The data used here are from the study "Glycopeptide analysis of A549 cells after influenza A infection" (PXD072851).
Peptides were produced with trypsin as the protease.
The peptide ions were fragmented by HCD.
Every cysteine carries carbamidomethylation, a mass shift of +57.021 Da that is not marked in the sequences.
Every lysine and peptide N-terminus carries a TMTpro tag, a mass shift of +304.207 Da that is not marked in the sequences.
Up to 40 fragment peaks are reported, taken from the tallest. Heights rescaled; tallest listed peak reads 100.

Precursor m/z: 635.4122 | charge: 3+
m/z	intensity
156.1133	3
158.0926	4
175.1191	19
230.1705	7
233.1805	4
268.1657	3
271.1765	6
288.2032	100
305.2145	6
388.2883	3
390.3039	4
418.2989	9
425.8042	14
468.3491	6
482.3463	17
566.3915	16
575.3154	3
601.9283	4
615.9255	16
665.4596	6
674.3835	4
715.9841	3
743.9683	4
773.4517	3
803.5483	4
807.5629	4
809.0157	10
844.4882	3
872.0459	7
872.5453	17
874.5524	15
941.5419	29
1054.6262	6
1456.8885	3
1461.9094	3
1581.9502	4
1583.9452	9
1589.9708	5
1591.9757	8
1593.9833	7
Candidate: LKLPAVVTADLR
Chance of being right: 99%
Alternative assignments: none close
PTMs: only the fixed ones
Theoretical neutral mass: 1903.2116 Da
Share of listed intensity explained: 72%
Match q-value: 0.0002
Observed mass: 1903.215 Da
Residues whose order the peaks leave open: A9-D10
Peak labels: 175.1191 [y1+], 288.2032 [y2+], 575.3154 [y5+], 674.3835 [y6+], 773.4517 [y7+], 844.4882 [y8+], 941.5419 [y9+], 1054.6262 [y10+], 743.9683 [y11++], 418.2989 [b1+], 425.8042 [b2++], 482.3463 [b3++], 566.3915 [b5++], 615.9255 [b6++], 665.4596 [b7++], 715.9841 [b8++], 809.0157 [b10++], 158.0926 [y1-NH3+], 271.1765 [y2-NH3+], 390.3039 [a1+], 268.1657 [int(PAV)], 305.2145 [intact tag]